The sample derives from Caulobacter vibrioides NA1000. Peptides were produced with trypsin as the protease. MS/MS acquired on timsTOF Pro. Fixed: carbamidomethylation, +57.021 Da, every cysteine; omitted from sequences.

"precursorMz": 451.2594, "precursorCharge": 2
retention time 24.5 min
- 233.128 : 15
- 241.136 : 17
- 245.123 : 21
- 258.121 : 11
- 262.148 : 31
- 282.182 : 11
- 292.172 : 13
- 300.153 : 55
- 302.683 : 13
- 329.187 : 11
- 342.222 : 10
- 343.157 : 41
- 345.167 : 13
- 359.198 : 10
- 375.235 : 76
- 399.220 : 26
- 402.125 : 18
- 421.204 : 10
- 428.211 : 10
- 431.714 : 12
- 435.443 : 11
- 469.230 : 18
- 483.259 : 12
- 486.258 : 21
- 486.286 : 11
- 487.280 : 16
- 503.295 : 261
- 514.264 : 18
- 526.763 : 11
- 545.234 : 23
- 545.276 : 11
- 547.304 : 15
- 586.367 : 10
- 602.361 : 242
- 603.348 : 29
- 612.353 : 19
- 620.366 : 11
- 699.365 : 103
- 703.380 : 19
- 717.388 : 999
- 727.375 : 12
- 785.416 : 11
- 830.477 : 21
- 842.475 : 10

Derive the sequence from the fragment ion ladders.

The precursor, m/z 451.2594 with charge state 2+, has neutral mass 900.504 Da.

y series (read from the C-terminus; start 19.018, water plus a proton):
y2 262.148: +243.130 = a gap (could be D + K, or R + S, in either order)
y3 375.235: +113.087 = L/I
y4 503.295: +128.060 = Q
y5 602.361: +99.066 = V
y6 717.388: +115.027 = D
y7 830.477: +113.089 = L/I
Between the last y ion and the whole peptide (MH+): 71.03 = A

b ladder, read from the N-terminal end, beginning with a proton (1.007):
b ion 300.153: +299.146 = a gap (could be L/I + W, in either order)
b ion 399.220: +99.067 = V

Sequence with mass gaps: ALDVQL(243.130 Da). L stands for leucine or isoleucine, which have the same mass.

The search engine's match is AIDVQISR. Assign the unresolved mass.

243.130 = SR (calculated 243.133)
The whole peptide comes to 900.503 Da, against 900.504 measured.

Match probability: 0.99
Fragment ions:
ion	m/z
y2	262.148
y3	375.235
y4	503.295
y5	602.361
y6	717.388
y6²⁺	359.198
y7	830.477
b3	300.153
b4	399.220
y2-NH3	245.123
y4-NH3	486.258
y6-H2O	699.365